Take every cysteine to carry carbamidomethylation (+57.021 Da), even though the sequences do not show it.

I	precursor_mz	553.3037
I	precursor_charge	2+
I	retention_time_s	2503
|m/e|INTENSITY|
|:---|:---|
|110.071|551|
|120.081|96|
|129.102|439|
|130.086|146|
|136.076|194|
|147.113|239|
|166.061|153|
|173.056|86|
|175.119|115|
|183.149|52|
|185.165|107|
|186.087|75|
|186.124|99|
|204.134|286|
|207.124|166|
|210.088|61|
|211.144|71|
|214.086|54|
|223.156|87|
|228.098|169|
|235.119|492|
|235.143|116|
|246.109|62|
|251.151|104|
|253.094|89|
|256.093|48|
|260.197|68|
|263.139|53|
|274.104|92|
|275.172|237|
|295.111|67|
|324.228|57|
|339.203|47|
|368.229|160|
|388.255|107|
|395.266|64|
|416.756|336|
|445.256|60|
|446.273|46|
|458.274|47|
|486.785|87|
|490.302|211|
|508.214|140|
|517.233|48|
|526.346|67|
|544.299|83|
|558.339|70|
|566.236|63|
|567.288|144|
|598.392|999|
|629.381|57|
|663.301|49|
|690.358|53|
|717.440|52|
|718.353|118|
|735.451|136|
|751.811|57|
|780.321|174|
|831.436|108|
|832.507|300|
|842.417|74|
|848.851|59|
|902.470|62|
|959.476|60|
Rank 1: DGTPHPIIAGK
Certainty: very high
Other possibilities: none found
Chemical formula: C49H80N14O15; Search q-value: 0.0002; Observed mass: 1104.593 Da
Annotation:
147.113 → y1
204.134 → y2
275.172 → y3
388.255 → y4
598.392 → y6
735.451 → y7
368.229 → y7++
832.507 → y8
416.756 → y8++
173.056 → b2
274.104 → b3
508.214 → b5
718.353 → b7
831.436 → b8
902.470 → b9
129.102 → y1-H2O
130.086 → y1-NH3
186.124 → y2-H2O
458.274 → y9-H2O++
486.785 → y10-H2O++
256.093 → b3-H2O
246.109 → a3
690.358 → a7
544.299 → precursor-H2O++
183.149 → internal-PI-CO
207.124 → internal-PH-CO
211.144 → internal-PI
235.119 → internal-PH
324.228 → internal-PII
395.266 → internal-PIIA
445.256 → internal-PHPI
558.339 → internal-PHPII
629.381 → internal-PHPIIA
110.071 → immonium H

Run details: Digest: trypsin. Instrument: Orbitrap Exploris 480 (fragmentation by HCD).